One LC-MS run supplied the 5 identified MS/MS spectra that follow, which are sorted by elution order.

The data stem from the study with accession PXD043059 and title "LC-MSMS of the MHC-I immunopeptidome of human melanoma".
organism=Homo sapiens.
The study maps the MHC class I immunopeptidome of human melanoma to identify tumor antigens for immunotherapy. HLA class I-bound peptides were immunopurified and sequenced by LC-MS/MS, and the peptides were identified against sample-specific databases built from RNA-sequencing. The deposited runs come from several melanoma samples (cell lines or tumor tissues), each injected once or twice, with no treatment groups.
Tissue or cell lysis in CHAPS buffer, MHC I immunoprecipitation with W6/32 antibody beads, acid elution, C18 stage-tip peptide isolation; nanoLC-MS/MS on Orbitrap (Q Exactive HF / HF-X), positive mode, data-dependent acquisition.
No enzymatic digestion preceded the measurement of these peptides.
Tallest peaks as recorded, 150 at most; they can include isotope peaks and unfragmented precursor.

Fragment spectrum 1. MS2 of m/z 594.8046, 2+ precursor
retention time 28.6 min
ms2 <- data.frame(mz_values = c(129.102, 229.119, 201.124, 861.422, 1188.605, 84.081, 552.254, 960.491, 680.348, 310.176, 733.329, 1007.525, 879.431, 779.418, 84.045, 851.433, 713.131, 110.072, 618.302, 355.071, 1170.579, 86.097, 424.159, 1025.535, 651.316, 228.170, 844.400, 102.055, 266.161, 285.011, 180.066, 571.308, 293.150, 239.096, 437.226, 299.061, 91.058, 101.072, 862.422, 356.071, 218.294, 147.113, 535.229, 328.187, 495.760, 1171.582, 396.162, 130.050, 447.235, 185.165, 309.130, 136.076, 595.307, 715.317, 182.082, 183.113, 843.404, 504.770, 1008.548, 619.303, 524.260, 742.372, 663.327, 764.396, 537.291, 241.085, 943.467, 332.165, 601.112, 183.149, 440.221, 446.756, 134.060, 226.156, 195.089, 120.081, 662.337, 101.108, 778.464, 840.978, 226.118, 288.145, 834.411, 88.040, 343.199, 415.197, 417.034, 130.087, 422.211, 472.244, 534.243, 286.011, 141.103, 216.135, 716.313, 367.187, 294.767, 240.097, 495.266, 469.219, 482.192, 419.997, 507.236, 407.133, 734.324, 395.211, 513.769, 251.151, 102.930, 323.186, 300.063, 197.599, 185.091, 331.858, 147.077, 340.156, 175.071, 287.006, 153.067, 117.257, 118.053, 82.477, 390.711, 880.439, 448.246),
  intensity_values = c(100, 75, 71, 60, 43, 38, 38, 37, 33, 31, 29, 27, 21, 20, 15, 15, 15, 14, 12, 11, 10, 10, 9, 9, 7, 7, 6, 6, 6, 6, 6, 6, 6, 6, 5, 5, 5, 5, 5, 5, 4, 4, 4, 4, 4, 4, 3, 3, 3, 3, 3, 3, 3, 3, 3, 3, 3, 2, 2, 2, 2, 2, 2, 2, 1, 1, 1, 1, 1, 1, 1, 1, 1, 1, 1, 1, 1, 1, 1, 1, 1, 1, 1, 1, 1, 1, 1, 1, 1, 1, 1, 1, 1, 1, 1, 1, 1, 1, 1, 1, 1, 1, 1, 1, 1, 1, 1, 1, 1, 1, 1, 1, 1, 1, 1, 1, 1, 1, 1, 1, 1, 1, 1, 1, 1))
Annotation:
mz,ion
84.08,K-NH3 immonium
86.10,L/I immonium
88.04,a1
101.11,K immonium
110.07,H immonium
136.08,Y immonium
182.08,y1
195.09,int GH
201.12,a2
228.17,int VK
229.12,b2
266.16,int HK
293.15,y2-NH3
309.13,int NGH
310.18,y2
323.19,int GHK
328.19,b3
343.20,int VKD
415.20,int KDNG
422.21,y7-H2O++
424.16,int DNGH
437.23,int NGHK
440.22,b8++
447.24,y3
495.27,b9-H2O++
495.76,b9-NH3++
537.29,y9++
571.31,b5
618.30,y5
619.30,y5 isotope
715.32,y6-H2O
733.33,y6
742.37,b7
843.40,y7-H2O
844.40,y7-NH3
851.43,a8
861.42,y7
862.42,y7 isotope
879.43,b8
880.44,b8 isotope
943.47,y8-NH3
960.49,y8
1007.53,b9
1188.61,p
Call: DLVKDNGHKY 99%

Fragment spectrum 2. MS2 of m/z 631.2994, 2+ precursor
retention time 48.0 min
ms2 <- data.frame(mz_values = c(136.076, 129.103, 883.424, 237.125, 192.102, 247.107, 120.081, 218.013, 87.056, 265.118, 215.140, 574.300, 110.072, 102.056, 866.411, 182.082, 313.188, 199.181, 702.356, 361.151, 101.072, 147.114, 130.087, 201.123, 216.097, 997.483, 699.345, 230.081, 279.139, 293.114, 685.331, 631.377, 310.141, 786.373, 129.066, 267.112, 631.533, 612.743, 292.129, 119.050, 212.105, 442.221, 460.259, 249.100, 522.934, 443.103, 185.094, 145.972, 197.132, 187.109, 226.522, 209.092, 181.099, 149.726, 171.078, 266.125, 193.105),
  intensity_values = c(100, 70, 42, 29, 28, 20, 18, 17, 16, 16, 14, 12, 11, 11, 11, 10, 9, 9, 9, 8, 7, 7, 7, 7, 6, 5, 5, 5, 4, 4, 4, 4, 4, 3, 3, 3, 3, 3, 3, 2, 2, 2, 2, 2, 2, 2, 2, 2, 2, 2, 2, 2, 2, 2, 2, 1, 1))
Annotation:
mz,ion
87.06,N immonium
101.07,Q immonium
120.08,F immonium
136.08,Y immonium
182.08,y1
185.09,int PS
212.11,int NP
216.10,int TN
237.13,a2
247.11,b2-H2O
265.12,b2
266.13,b2 isotope
292.13,y2-H2O
293.11,y2-NH3
310.14,y2
313.19,int PSK
361.15,b3-H2O
442.22,y7++
460.26,int PSKF
574.30,int PSKFN
699.35,y5
702.36,int PSKFNQ
786.37,y6
866.41,y7-NH3
883.42,y7
997.48,y8
Call: YTNPSKFNQY 99%

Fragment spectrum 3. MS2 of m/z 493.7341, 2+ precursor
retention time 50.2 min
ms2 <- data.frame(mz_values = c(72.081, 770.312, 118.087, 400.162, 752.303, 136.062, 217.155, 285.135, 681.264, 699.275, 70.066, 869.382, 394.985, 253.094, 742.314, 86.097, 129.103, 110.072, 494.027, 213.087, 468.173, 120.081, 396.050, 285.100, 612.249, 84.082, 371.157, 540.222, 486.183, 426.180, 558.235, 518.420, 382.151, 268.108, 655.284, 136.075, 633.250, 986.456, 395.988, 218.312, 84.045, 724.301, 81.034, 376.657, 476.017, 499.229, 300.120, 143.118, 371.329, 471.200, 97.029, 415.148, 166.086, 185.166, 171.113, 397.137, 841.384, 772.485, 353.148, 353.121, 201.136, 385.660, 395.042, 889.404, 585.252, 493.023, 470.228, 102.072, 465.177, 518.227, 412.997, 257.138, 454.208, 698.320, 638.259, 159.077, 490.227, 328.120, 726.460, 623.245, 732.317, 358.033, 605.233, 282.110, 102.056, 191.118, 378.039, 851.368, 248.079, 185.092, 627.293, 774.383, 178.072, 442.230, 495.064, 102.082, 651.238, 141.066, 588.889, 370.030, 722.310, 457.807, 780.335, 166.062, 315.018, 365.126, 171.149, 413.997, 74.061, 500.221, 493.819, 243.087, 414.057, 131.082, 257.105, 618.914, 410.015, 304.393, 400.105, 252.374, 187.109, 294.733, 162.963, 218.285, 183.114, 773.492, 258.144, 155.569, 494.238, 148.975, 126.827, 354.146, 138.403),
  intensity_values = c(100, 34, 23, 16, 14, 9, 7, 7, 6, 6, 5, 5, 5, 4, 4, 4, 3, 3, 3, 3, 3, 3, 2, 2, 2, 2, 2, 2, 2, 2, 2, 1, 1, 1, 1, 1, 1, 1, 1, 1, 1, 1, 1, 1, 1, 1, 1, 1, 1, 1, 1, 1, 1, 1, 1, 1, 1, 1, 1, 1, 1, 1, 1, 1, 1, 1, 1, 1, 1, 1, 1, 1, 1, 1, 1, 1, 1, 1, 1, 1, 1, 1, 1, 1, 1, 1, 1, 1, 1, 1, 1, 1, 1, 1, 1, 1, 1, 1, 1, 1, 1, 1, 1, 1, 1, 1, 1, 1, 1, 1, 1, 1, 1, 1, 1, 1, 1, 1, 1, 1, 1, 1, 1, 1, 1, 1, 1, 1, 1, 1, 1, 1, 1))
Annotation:
mz,ion
70.07,P immonium
72.08,V immonium
110.07,H immonium
118.09,y1
120.08,F immonium
131.08,int SA-CO
141.07,int SA-H2O
143.12,int AV-CO
159.08,int SA
171.11,int AV
185.09,int DP-CO
213.09,int DP
217.16,y2
253.09,int HD
257.14,a2
258.14,int SAV
282.11,int PDS-H2O
285.14,b2
300.12,int PDS
371.16,int PDSA
376.66,b7-H2O++
382.15,b3-H2O
385.66,b7++
400.16,b3
415.15,int DPDS
465.18,int HDPD
470.23,int PDSAV
681.26,b6-H2O
699.28,b6
742.31,a7
752.30,b7-H2O
770.31,b7
841.38,a8
851.37,b8-H2O
869.38,b8
986.46,p
Call: FHDPDSAVV 99%

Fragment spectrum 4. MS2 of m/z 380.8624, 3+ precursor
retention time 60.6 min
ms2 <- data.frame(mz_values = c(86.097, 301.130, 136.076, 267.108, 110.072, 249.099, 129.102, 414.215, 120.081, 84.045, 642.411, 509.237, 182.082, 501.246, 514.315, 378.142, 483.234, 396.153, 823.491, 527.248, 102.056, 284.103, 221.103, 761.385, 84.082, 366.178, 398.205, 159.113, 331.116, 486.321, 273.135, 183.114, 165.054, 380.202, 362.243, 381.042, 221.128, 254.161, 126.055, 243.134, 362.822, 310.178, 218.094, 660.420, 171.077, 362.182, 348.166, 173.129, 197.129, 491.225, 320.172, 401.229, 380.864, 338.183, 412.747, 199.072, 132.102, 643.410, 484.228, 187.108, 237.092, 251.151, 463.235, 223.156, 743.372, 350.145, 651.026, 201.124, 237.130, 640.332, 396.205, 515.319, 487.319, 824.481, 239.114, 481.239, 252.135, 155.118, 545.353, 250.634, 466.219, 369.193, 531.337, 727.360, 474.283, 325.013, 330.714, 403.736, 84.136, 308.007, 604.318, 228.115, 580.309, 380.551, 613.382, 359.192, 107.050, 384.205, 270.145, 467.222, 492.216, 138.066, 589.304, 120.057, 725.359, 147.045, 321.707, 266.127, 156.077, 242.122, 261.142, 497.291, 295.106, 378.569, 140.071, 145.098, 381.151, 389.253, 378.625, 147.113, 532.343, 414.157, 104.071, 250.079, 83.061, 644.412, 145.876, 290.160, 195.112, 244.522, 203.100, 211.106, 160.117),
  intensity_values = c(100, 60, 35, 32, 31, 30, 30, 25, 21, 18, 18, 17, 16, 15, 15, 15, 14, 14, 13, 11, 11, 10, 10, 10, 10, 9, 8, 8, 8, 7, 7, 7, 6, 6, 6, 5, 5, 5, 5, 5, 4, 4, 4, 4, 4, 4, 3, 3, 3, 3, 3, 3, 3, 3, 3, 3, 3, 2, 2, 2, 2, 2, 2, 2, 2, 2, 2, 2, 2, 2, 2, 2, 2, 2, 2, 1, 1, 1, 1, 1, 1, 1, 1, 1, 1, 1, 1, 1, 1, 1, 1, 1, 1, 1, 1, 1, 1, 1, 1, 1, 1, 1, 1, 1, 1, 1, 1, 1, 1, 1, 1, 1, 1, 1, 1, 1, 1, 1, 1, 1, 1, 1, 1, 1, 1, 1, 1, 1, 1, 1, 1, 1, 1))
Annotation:
mz,ion
84.05,E-H2O immonium
86.10,L/I immonium
102.06,E immonium
110.07,H immonium
132.10,y1
136.08,Y immonium
173.13,int IS-CO
183.11,int IS-H2O
201.12,int IS
223.16,int HI-CO
239.11,int EH-CO
242.12,b4-H2O++
243.13,y2-H2O
249.10,int EH-H2O
251.15,int HI
261.14,y2
267.11,int EH
273.14,a2
301.13,b2
320.17,int HIS-H2O
338.18,int HIS
378.14,int EHE-H2O
380.86,p+++
396.15,int EHE
396.21,b3-H2O
398.21,y3
414.22,b3
467.22,int SLEH
483.23,b4-H2O
501.25,b4
509.24,y4-H2O
527.25,y4
640.33,y5
725.36,b6-H2O
727.36,y6
743.37,b6
Call: YHISLEHEI 99%

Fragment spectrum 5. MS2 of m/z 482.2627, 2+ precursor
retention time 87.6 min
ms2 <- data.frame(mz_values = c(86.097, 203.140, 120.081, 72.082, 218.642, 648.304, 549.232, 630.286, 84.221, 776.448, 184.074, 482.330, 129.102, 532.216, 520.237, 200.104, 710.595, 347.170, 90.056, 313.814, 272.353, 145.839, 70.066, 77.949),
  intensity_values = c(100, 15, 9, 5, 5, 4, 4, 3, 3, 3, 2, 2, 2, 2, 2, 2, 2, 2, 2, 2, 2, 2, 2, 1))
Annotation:
mz,ion
72.08,V immonium
86.10,L/I immonium
90.06,y1
120.08,F immonium
200.10,b2
203.14,y2
347.17,b3
549.23,b5
630.29,b6-H2O
648.30,b6
Call: QAFSDVILA 99%